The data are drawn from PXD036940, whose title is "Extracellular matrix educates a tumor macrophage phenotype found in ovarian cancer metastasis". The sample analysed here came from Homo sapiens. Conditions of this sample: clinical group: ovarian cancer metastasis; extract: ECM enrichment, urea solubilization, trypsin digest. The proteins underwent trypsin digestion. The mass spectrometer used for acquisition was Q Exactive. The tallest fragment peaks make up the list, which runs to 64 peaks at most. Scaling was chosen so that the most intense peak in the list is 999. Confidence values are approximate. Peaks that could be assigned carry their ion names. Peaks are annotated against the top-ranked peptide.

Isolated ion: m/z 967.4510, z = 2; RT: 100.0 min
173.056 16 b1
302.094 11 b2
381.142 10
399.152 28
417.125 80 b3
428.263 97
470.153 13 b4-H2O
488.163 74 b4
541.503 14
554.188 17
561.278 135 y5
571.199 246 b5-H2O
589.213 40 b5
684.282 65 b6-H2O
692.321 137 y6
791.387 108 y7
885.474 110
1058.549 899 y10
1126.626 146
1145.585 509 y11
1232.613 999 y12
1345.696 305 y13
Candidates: {"[Carbamyl]-EEDATLSSPAVVMPTMGR": 0.85, "other": 0.15}
Formula: C79H132N22O30S2 | Explained intensity: 90% | Bonds covered: 11 of 17 | Species: Homo sapiens | Observed mass: 1932.887 Da